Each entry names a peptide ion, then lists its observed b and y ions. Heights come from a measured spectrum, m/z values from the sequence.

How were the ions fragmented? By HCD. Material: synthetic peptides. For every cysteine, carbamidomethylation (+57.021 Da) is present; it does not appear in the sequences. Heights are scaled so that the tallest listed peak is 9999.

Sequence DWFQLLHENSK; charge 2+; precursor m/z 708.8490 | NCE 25
234.145  1111 y2, 302.114  9999 b2, 348.188  2221 y3, 449.182  2221 b3, 477.230  3332 y4
558.296  8886 y9 2+, 577.241  2221 b4, 614.289  7778 y5, 651.336  4443 y10 2+, 690.325  3332 b5
727.373  6664 y6, 803.409  1111 b6, 840.457  5556 y7, 940.468  1111 b7, 968.516  4443 y8
1115.584  4443 y9

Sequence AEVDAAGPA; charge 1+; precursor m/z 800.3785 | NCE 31
187.108  9999 y2, 201.087  6298 b2, 244.129  5297 y3, 300.155  1999 b3, 315.166  1500 y4
386.203  500 y5, 415.182  3401 b4, 486.219  3601 b5, 501.230  200 y6, 557.257  1200 b6
600.299  200 y7, 614.278  1200 b7

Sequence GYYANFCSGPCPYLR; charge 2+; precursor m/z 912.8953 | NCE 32
175.119  2199 y1, 221.092  2099 b2, 288.203  1500 y2, 384.155  4499 b3, 455.193  1100 b4
548.319  4899 y4, 555.247  400 y9 2+, 708.350  700 y5, 716.304  800 b6, 805.403  3899 y6
862.424  5497 y7, 949.456  7099 y8, 1109.487  9999 y9, 1256.555  5297 y10, 1370.598  4899 y11
1441.635  3100 y12, 1604.698  500 y13

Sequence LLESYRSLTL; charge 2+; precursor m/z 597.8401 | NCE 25
132.102  1100 y1, 227.175  4299 b2, 233.150  1999 y2, 356.218  800 b3, 425.227  200 b7 2+
443.250  400 b4, 481.769  200 b8 2+, 484.756  300 y8 2+, 532.293  1100 b9 2+, 541.298  400 y9 2+
589.367  600 y5, 752.430  1000 y6, 762.414  500 b6, 839.462  3401 y7, 849.446  400 b7
962.531  2199 b8, 968.505  9999 y8, 1063.578  1000 b9, 1081.589  1300 y9

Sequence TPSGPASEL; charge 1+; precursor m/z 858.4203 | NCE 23
199.108  600 b2, 261.145  100 y2, 343.161  400 b4, 348.177  300 y3, 440.214  300 b5
511.251  3899 b6, 516.266  6000 y5, 573.288  5497 y6, 598.283  3999 b7, 660.320  4899 y7
727.326  9999 b8, 757.373  3100 y8

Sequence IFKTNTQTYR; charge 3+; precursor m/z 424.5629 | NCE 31
175.119  8900 y1, 261.160  600 b2, 338.182  1999 y2, 353.200  200 b6 2+, 389.255  1400 b3
439.230  7299 y3, 490.302  200 b4, 506.265  7001 y8 2+, 567.289  3200 y4, 604.345  300 b5
668.336  1700 y5, 782.379  3200 y6, 883.427  9999 y7, 1011.522  200 y8

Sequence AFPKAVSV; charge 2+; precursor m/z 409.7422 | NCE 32
118.086  3200 y1, 205.118  3401 y2, 219.113  2099 b2, 300.689  4099 y6 2+, 375.224  300 y4
444.261  300 b4, 503.319  1800 y5, 515.298  500 b5, 600.372  9999 y6, 614.366  400 b6
701.398  100 b7

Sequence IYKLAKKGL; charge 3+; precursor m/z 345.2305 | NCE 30
132.102  1000 y1, 189.123  1200 y2, 277.155  300 b2, 315.221  500 y6 2+, 317.218  6498 y3
379.268  5497 y7 2+, 405.250  1800 b3, 445.313  3200 y4, 451.795  300 b8 2+, 460.800  6498 y8 2+
516.350  5800 y5, 629.434  9999 y6, 757.529  1500 y7

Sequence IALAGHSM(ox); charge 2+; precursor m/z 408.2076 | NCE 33
166.053  1500 y1, 185.128  9999 b2, 253.085  1200 y2, 298.213  1000 b3, 316.147  500 y6 2+
390.144  1600 y3, 447.166  2600 y4, 518.203  4399 y5, 631.287  3501 y6, 702.324  1700 y7